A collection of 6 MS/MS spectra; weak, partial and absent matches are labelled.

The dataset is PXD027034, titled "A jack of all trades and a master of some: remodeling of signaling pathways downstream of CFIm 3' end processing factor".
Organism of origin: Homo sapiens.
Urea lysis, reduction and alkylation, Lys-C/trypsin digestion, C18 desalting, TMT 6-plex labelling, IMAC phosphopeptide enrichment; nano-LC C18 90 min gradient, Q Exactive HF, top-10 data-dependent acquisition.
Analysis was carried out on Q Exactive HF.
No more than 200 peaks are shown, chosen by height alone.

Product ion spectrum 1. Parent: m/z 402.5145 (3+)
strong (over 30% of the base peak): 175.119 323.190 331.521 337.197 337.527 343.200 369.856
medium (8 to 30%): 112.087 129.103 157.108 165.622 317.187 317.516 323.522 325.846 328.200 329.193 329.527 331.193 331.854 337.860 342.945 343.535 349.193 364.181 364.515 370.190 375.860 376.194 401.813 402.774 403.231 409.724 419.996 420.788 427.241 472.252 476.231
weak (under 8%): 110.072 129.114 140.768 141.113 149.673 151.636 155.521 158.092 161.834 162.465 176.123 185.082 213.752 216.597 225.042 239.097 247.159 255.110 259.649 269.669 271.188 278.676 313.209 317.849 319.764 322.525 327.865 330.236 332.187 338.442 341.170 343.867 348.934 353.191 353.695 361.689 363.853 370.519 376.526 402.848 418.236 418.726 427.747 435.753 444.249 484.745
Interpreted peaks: none
Peptide: not identified

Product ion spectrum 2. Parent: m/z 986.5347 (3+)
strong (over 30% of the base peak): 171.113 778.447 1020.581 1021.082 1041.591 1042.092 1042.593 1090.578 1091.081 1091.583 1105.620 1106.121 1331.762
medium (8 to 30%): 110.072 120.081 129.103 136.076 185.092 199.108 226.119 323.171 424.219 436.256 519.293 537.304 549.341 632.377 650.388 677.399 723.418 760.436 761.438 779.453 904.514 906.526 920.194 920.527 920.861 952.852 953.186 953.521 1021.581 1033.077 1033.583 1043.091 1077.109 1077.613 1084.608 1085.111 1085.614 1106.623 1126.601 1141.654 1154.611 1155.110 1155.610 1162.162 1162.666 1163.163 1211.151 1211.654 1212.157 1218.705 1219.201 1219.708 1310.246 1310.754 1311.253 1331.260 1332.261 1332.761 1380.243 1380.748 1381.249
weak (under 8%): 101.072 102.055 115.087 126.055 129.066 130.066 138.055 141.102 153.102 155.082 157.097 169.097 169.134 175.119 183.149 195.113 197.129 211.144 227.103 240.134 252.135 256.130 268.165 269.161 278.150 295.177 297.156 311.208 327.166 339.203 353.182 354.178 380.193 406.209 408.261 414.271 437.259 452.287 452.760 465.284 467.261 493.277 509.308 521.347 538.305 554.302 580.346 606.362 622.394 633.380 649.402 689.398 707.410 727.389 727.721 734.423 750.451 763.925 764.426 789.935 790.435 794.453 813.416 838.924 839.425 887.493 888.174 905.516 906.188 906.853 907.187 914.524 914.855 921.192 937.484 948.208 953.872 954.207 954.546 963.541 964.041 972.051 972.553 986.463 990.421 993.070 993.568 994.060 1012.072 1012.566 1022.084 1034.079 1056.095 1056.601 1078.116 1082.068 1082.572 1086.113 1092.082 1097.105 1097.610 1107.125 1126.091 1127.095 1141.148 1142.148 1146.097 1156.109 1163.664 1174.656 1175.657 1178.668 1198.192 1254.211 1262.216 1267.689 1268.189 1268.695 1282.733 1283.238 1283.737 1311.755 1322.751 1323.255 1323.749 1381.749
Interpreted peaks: none
Peptide: no peptide assigned

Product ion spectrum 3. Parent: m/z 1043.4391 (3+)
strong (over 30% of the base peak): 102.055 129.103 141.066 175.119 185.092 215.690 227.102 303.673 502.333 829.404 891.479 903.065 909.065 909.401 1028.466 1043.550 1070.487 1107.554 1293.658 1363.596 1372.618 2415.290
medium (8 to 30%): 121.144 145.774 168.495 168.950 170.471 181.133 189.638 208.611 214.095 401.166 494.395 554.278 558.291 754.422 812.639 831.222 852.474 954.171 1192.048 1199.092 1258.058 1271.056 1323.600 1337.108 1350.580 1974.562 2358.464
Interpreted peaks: none
Peptide: no peptide assigned

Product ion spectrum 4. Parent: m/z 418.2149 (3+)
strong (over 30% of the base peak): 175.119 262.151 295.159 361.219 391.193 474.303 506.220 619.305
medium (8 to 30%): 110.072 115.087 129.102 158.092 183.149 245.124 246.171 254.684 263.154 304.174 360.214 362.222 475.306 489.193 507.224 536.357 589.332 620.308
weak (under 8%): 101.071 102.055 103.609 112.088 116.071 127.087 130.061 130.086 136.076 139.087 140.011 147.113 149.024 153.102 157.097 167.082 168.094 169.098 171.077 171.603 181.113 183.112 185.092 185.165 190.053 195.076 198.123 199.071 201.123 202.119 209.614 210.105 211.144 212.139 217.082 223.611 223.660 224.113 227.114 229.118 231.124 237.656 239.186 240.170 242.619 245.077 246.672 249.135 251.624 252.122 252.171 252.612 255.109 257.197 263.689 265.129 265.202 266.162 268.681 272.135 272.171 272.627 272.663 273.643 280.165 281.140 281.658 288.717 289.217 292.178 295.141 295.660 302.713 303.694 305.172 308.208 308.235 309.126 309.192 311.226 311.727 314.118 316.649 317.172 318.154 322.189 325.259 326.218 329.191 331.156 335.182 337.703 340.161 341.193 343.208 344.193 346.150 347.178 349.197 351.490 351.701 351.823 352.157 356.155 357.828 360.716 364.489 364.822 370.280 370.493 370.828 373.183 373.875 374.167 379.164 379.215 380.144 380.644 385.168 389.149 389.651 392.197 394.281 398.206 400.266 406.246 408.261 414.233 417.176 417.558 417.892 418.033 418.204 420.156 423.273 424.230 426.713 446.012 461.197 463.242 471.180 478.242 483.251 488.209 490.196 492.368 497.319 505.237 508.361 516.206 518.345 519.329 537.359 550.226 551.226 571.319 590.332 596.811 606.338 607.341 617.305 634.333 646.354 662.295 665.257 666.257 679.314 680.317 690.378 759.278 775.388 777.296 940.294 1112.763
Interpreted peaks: none
Peptide: no confident match

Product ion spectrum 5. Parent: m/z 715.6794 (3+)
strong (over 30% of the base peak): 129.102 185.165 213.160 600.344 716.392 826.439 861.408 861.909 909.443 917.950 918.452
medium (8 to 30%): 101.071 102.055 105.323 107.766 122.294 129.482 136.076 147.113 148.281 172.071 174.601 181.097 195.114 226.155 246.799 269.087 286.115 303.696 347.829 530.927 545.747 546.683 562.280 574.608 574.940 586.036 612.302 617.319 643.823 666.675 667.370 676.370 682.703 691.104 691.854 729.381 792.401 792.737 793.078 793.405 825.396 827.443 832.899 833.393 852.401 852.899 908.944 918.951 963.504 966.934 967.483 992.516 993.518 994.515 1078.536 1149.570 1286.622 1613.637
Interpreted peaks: y1 = 147.113 | y18(2+) = 966.934 | b2 = 213.160 | y1-18 = 129.102 | y6-98 = 562.280 | y10-98 = 963.504 | y11-98 = 1078.536 | y12-98 = 1149.570 | y13-98 = 1286.622 | y13-98(2+) = 643.823 | y16-98(2+) = 832.899 | y17-98(2+) = 861.408 | y18-98(2+) = 917.950 | y19-98(2+) = 967.483 | a2 = 185.165 | imm Q = 101.071 | imm Y = 136.076 | y16-98(2+) M+1 = 833.393 | y17-98(2+) M+1 = 861.909 | y18-98(2+) M+1 = 918.452 | y18-98(2+) M+2 = 918.951
Peptide: IVIGYQSHADTATKS(ph)GSTTK
Confidence: 45%
Other possibilities: IVIGYQSHADTATKSGS(ph)TTK (prob. 25%); IVIGYQSHADTATKSGST(ph)TK (prob. 10%); IVIGYQSHADTATKSGSTT(ph)K (prob. 10%)
Source protein: Eukaryotic translation initiation factor 4E (EIF4E, P06730)
Location: 193-212

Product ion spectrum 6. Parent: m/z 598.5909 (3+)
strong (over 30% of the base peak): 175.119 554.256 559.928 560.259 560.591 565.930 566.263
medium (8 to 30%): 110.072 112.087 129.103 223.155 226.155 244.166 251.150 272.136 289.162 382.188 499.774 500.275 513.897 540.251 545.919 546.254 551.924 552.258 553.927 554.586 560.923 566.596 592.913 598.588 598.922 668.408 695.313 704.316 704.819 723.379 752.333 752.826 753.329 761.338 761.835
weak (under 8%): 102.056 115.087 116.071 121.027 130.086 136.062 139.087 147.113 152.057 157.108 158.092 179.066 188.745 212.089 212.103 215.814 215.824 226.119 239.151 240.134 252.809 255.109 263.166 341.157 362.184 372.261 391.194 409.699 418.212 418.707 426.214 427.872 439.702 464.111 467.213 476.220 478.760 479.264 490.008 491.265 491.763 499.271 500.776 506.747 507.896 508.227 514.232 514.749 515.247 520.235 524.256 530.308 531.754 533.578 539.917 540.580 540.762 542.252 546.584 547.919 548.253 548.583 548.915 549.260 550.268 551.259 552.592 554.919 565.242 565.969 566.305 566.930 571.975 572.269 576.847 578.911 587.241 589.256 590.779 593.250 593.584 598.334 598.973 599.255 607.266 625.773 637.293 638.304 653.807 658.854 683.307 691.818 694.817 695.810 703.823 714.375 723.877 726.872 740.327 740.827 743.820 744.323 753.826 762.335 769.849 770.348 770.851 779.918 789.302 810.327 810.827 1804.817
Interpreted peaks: y1 = 175.119 | y3 = 391.194 | y4 = 520.235 | y5 = 607.266 | y6(2+) = 382.188 | y7(2+) = 439.702 | b2 = 272.136 | b13(2+) = 810.327 | y1-18 = 157.108 | y1-17 = 158.092 | y5-18 = 589.256 | b2-17 = 255.109 | b3-98 = 341.157 | b7-98(2+) = 409.699 | b8-98(2+) = 467.213 | b12-98(2+) = 703.823 | b13-98(2+) = 761.338 | parent-98(3+) = 565.930 | parent-17(3+) = 592.913 | parent(3+) = 598.588 | imm E = 102.056 | imm R-17 = 112.087 | parent-98(3+) M+1 = 566.263 | parent-98(3+) M+2 = 566.596 | parent-98(3+) M+3 = 566.930 | parent-17(3+) M+1 = 593.250 | parent-17(3+) M+2 = 593.584 | parent(3+) M+1 = 598.922 | parent(3+) M+2 = 599.255 | b13-98(2+) M+1 = 761.835 | b13-98(2+) M+2 = 762.335 | b13(2+) M+1 = 810.827
Peptide: RDS(ph)ASYRDRSETDR
Confidence: 75%
Other possibilities: RDSAS(ph)YRDRSETDR (prob. 20%)
Source protein: Probable ATP-dependent RNA helicase DDX17 (DDX17, Q92841)
Location: 597-610